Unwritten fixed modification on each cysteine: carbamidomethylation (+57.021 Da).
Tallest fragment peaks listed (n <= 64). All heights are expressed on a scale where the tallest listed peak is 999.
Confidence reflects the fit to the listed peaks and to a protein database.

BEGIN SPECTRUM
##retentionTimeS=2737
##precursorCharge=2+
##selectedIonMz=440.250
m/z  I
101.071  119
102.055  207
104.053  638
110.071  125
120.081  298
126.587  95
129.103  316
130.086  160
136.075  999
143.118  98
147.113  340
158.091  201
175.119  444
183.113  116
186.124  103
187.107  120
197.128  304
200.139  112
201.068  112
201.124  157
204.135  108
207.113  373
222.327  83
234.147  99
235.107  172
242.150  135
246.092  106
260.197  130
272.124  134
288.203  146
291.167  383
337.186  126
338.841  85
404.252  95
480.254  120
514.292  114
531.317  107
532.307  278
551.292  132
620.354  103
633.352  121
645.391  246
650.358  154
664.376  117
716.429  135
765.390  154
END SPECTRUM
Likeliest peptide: YAIGALGSK
Match confidence: 0.99
Calculated monoisotopic mass: 878.4862 Da; Bonds covered: 7 of 8; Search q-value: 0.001; Protein: Beta-lactamase family protein (Rmet_5786, Q1LB31); Protein positions: 242-250; Protein's organism: Cupriavidus metallidurans; Precursor neutral mass: 878.485 Da; Cleavage: one end was not made by the enzyme
Ions assigned:
129.103,y1-H2O
130.086,y1-NH3
136.075,immonium Y
147.113,y1
207.113,a2
234.147,y2
235.107,b2
242.150,int AIG
291.167,y3
404.252,y4
514.292,y6-H2O
532.307,y6
645.391,y7
716.429,y8

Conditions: The sample originates from Cupriavidus metallidurans CH34. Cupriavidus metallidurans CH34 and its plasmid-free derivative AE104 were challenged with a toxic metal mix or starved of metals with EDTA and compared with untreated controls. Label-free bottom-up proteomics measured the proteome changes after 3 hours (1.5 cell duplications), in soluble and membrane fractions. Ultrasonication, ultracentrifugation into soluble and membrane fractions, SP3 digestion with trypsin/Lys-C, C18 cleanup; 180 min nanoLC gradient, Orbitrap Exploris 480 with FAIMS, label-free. Experimental condition: medium: Tris-buffered mineral salt medium with sodium gluconate. Digestion enzyme: trypsin. MS instrument: Orbitrap Exploris 480 | fragmentation: HCD.